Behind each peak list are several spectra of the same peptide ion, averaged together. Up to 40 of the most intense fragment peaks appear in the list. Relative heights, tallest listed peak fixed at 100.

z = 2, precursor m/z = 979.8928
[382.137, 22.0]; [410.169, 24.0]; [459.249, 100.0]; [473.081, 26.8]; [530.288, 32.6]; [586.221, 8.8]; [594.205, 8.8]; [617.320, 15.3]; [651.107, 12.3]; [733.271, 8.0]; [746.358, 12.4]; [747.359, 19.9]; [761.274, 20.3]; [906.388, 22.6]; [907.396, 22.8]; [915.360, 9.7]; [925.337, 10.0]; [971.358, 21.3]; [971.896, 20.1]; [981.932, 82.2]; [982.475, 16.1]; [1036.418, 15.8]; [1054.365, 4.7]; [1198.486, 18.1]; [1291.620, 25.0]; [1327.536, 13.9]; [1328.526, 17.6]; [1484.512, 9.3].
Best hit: MYSSYEYEC[Carbamidomethyl]ESAPTNK, probability 99%
Chemical formula: C83H119N19O32S2; Calculated mass: 1957.7710 Da; Share of listed intensity explained: 53%; Cleavages seen: 8 of 15
Fragment assignments:
[382.137, 22.0] b3; [410.169, 24.0] none; [459.249, 100.0] y4; [473.081, 26.8] none; [530.288, 32.6] y5; [586.221, 8.8] none; [594.205, 8.8] none; [617.320, 15.3] y6; [651.107, 12.3] none; [733.271, 8.0] a6; [746.358, 12.4] y7; [747.359, 19.9] none; [761.274, 20.3] b6; [906.388, 22.6] y8; [907.396, 22.8] y8 13C; [915.360, 9.7] none; [925.337, 10.0] none; [971.358, 21.3] prec-NH3²⁺; [971.896, 20.1] none; [981.932, 82.2] none; [982.475, 16.1] none; [1036.418, 15.8] none; [1054.365, 4.7] none; [1198.486, 18.1] y10; [1291.620, 25.0] none; [1327.536, 13.9] y11; [1328.526, 17.6] y11 13C; [1484.512, 9.3] none.

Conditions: Taxon: Zea mays. The technique used to fragment the peptides was CID.